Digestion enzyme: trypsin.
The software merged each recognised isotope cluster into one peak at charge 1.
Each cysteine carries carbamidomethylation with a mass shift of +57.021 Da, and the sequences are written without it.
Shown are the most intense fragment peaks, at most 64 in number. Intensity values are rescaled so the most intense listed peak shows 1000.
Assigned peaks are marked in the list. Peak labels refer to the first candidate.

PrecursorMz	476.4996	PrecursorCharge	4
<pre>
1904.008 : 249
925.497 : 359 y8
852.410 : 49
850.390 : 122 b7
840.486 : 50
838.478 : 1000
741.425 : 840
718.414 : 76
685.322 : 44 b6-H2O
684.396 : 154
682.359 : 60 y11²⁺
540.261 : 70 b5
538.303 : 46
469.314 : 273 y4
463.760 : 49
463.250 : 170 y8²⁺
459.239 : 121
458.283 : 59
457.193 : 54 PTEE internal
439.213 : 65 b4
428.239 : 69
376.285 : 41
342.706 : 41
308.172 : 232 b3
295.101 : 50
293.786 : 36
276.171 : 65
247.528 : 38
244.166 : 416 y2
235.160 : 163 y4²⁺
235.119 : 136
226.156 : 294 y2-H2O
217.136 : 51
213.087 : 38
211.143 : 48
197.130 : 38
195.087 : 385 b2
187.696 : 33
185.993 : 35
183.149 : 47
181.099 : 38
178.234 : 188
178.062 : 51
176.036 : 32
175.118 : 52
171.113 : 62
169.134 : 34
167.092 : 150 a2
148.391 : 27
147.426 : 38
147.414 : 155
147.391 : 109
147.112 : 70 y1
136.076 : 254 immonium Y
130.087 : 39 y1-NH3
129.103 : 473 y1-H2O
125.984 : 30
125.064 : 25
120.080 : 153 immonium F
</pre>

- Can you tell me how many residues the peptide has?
  Length: 16 residues.

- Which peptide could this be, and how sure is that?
  GHIMTYFKPTEEPKPK (confident, 99%)